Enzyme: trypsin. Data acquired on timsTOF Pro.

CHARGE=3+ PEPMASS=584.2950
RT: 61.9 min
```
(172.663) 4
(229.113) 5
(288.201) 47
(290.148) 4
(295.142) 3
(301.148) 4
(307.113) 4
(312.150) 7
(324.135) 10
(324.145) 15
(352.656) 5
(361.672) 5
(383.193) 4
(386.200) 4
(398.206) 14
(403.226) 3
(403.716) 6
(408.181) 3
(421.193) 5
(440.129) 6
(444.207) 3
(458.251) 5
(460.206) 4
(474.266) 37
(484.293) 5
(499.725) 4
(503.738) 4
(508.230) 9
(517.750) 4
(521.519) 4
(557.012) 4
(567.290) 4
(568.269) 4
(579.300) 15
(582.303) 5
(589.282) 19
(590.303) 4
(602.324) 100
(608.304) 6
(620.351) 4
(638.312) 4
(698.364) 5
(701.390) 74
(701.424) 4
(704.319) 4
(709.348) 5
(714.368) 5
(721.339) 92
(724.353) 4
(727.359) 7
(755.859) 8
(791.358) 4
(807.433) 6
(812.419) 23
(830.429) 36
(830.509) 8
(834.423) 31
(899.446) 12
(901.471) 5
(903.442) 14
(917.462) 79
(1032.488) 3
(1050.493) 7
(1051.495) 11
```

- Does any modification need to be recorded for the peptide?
  No, nothing to report.

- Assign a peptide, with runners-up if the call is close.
  WHPSVNISEVQADIR (confidence 99%)

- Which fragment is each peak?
    288.201 y2+
  403.226 y3+
  474.266 y4+
  602.324 y5+
  701.390 y6+
  830.429 y7+
  917.462 y8+
  714.368 y13++
  324.145 b2+
  421.193 b3+
  508.230 b4+
  721.339 b6+
  834.423 b7+
  1050.493 b9+
  386.200 y3-NH3+
  812.419 y7-H2O+
  899.446 y8-H2O+
  589.282 b5-H2O+
  295.142 b5-H2O++
  704.319 b6-NH3+
  352.656 b6-NH3++
  903.442 b8-H2O+
  1032.488 b9-H2O+
  301.148 int SVN
  444.207 int NISE

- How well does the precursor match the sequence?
  Using the theoretical m/z of 584.3006, one obtains an error of -9.5 ppm.

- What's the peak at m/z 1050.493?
  For m/z 1050.493, the assignment is b9+: the first 9 residues (WHPSVNISE), charge 1+.

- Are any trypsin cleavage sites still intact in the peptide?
  Zero missed sites.

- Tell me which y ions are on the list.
  y2, y3, y4, y5, y6, y7, y8 and y13.